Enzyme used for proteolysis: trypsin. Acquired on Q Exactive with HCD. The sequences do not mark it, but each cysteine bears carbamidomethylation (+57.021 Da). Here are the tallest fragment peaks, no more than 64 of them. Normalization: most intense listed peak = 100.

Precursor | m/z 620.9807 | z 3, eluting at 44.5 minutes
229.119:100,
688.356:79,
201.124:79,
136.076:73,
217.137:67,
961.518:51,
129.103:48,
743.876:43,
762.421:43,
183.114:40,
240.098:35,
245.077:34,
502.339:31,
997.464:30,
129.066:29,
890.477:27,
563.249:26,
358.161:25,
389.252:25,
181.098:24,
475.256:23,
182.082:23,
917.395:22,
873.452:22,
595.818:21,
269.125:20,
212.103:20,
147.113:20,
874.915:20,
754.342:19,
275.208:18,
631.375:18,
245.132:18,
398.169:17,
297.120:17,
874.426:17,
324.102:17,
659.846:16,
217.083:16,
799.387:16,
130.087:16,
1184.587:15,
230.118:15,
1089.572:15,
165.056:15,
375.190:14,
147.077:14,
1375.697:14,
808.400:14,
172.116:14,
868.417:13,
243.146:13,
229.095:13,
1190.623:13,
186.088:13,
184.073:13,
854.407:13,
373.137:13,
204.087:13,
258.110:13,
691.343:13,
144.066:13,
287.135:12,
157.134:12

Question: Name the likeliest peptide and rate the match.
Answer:
  LDEQGGATQAQMELNKK - near certain, 99%

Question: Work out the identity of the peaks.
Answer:
129.07	internal GA
129.10	y1-H2O
130.09	y1-NH3
147.11	y1
186.09	internal QG
201.12	a2
217.08	internal DE-CO
229.12	b2
240.10	internal EQ-H2O
243.15	internal NK
245.08	internal DE
258.11	internal EQ
275.21	y2
287.14	internal GGAT
358.16	b3
373.14	internal DEQ
389.25	y3
502.34	y4
595.82	y10++
631.38	y5
659.85	y12++
688.36	y13++
743.88	y14-NH3++
754.34	b8-H2O
762.42	y6
808.40	y15-NH3++
873.45	y7-NH3
874.43	y16++
890.48	y7
961.52	y8
1089.57	y9
1190.62	y10
1375.70	y13

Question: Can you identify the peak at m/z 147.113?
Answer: The signal at m/z 147.113 is annotated y1: the last residue (K), charge 1+.